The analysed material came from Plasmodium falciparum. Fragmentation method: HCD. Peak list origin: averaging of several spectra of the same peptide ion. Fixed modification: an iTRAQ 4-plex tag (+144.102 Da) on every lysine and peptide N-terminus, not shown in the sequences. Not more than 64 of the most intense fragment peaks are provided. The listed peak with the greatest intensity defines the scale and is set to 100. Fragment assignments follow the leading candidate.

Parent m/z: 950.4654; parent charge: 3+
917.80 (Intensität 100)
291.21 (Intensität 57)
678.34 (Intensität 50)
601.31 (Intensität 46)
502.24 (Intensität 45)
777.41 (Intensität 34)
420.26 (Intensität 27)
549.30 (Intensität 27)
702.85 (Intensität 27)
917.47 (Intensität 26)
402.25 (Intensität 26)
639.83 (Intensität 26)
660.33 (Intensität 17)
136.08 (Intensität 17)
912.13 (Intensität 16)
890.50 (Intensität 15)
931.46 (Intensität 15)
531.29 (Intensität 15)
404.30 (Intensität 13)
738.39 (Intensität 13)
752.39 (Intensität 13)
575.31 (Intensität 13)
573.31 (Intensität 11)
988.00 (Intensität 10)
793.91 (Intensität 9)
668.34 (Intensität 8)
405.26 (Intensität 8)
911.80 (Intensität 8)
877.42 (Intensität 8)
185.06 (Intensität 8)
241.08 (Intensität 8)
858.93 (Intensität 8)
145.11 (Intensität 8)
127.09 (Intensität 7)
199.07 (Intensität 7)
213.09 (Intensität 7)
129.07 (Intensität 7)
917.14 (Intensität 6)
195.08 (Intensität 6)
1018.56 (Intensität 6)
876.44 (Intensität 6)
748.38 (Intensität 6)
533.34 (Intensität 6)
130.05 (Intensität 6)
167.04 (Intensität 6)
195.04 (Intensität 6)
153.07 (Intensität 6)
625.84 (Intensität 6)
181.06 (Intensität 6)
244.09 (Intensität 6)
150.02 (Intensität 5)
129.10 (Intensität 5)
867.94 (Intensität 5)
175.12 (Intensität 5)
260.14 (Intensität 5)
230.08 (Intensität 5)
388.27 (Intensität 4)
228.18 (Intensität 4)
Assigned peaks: 291.21: y1 +K; 420.26: y2 +E; 549.30: y3 +E; 678.34: y4 +E; 777.41: y5 +V; 890.50: y6 +L; 1018.56: y7 +Q; 260.14: b1 +D; 502.24: b3 +QN; 601.31: b4 +V; 748.38: b5 +F; 877.42: b6 +E; 575.31: b7^2 +K; 639.83: b8^2 +E; 668.34: b9^2 +G; 402.25: y2-H2O; 531.29: y3-H2O; 660.33: y4-H2O; 702.85: b10-H3PO4^2; 752.39: b11-H3PO4^2; 931.46: b14-H3PO4^2; 988.00: b15-H3PO4^2; 573.31: a4; 917.80: precursor-H3PO4^3; 145.11: tag ion
Call: DQNVFEKEGS(ph)VTEQLVEEEK, probability 0.98
Chemical formula: C111[13C]9H194N28[15N]3O46P; Backbone bonds with an ion: 15 of 19